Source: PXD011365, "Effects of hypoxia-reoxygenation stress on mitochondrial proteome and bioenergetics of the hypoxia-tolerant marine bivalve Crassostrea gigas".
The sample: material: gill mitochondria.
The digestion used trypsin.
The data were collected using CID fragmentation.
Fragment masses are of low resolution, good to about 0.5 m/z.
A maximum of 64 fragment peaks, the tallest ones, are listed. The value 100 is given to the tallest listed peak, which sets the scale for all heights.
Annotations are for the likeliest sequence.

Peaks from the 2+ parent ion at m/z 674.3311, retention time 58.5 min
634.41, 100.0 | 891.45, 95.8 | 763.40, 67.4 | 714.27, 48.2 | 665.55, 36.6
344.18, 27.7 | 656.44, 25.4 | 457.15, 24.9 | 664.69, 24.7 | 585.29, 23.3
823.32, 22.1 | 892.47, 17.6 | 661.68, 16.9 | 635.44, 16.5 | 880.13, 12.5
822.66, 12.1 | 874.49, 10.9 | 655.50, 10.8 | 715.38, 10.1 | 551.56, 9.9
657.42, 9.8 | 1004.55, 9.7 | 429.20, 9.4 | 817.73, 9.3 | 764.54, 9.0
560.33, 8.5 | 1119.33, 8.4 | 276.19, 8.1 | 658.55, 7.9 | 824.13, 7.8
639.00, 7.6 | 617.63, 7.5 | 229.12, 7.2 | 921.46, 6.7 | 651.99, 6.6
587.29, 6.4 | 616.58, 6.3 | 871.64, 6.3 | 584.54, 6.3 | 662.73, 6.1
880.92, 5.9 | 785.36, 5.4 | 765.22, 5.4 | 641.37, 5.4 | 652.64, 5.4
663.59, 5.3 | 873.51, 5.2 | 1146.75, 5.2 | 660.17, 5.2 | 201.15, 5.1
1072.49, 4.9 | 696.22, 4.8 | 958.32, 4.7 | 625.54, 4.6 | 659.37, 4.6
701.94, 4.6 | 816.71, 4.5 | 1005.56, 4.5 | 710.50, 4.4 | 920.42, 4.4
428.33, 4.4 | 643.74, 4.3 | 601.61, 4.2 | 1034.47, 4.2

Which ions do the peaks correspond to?
634.41 y5
891.45 y7
763.40 y6
714.27 b6
665.55 prec-H2O²⁺
344.18 b3
457.15 b4
585.29 b5
892.47 y7 M+1
635.44 y5 M+1
874.49 y7-NH3
715.38 b6 M+1
1004.55 y8
429.20 a4
764.54 y6 M+1
560.33 y9²⁺
276.19 y2
229.12 b2
873.51 y7-H2O
201.15 a2
1072.49 b9
958.32 b8
1005.56 y8 M+1

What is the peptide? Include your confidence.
{"DLDIQEPFNTR": 0.99}

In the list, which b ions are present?
b2, b3, b4, b5, b6, b8 and b9.

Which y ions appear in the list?
y2, y5, y6, y7, y8 and y9.